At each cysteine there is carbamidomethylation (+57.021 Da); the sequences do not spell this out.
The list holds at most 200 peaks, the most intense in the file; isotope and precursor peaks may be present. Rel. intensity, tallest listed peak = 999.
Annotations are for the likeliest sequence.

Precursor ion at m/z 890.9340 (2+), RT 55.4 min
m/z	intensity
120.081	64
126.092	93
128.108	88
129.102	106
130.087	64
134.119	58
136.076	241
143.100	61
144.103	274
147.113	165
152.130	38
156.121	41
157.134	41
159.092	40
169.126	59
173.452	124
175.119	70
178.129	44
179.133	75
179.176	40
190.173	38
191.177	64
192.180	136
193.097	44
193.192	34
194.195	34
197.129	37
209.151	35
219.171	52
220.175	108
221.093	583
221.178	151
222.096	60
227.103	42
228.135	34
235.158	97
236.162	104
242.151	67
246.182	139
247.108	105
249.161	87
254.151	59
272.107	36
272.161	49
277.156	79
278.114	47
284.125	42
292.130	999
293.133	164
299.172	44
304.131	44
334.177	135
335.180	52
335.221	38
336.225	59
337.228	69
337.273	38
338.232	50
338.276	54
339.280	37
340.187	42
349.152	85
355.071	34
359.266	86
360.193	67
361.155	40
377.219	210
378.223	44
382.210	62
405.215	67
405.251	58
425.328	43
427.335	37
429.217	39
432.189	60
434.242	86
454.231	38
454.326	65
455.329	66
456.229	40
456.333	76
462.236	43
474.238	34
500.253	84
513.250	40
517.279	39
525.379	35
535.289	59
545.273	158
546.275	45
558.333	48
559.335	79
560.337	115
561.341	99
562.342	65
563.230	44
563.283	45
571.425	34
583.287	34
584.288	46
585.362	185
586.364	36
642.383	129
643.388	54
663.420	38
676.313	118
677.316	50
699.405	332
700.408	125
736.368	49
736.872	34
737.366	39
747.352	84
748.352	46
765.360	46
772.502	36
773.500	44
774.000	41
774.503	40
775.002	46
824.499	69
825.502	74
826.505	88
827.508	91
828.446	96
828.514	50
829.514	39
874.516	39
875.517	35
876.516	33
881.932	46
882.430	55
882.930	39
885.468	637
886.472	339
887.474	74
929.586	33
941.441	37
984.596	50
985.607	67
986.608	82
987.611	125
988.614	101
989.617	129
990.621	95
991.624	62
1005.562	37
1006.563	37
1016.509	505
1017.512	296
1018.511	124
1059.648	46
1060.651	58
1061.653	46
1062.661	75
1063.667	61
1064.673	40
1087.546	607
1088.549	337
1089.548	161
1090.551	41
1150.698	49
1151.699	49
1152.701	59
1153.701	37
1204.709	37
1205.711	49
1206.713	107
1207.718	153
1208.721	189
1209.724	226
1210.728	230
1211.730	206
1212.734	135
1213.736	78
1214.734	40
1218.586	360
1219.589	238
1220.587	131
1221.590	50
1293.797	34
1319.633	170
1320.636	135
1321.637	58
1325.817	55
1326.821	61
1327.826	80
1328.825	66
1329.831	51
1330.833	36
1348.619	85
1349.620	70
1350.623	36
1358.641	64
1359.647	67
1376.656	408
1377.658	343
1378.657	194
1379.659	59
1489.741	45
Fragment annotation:
129.102  y1-H2O+
130.087  y1-NH3+
136.076  immonium Y
147.113  y1+
193.097  a2+
221.093  b2+
222.096  b2+ isotope
227.103  internal-PE
242.151  internal-GAL
246.182  y2+
254.151  internal-LGT-H2O
272.161  internal-LGT
284.125  internal-GPE
292.130  b3+
293.133  b3+ isotope
299.172  internal-GALG
304.131  internal-TMA
340.187  internal-PEL
359.266  y3+
361.155  internal-GTMA
377.219  a4+
378.223  a4+ isotope
405.215  b4+
434.242  a5+
462.236  b5+
535.289  a6+
545.273  b6-H2O+
546.275  b6-H2O+ isotope
563.283  b6+
585.362  y5+
586.364  y5+ isotope
642.383  y6+
643.388  y6+ isotope
676.313  b7-H2O+
677.316  b7-H2O+ isotope
699.405  y7+
700.408  y7+ isotope
736.368  y15-H2O++
736.872  y15-H2O++ isotope
737.366  a8+
747.352  b8-H2O+
748.352  b8-H2O+ isotope
765.360  b8+
828.446  y8+
881.932  parent-H2O++
882.430  parent-NH3++
882.930  parent-NH3++ isotope
885.468  y9+
886.472  y9+ isotope
887.474  y9+ 2nd isotope
1016.509  y10+
1017.512  y10+ isotope
1018.511  y10+ 2nd isotope
1087.546  y11+
1088.549  y11+ isotope
1089.548  y11+ 2nd isotope
1090.551  y11+ 3rd isotope
1218.586  y12+
1219.589  y12+ isotope
1220.587  y12+ 2nd isotope
1221.590  y12+ 3rd isotope
1319.633  y13+
1320.636  y13+ isotope
1321.637  y13+ 2nd isotope
1358.641  y14-H2O+
1359.647  y14-H2O+ isotope
1376.656  y14+
1377.658  y14+ isotope
1378.657  y14+ 2nd isotope
1379.659  y14+ 3rd isotope
1489.741  y15+
Rank 1: YGALGTMAMGEGGPELVK, 99%
Modifications: none | Formula: C77H125N19O25S2 | Theoretical neutral mass: 1779.8535 Da | Precursor mass error: -0.1 ppm | Intensity explained: 55% | Backbone bonds with an ion: 15 of 17 | Order not shown by the fragments: Y1-G2, P14-E15

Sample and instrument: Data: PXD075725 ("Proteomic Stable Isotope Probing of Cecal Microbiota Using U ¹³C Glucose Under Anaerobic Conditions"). Proteins extracted from anaerobic cultures, FASP trypsin digestion (30 kDa filters), desalted; 1 µg peptides on XSelect CSH C18 nanoLC, 90 min gradient, Orbitrap Fusion DDA, HCD MS2 at 30,000 resolution, 5 m/z isolation window. Digestion was done with trypsin. The mass spectrometer used was Orbitrap Fusion Lumos, with HCD as the fragmentation method.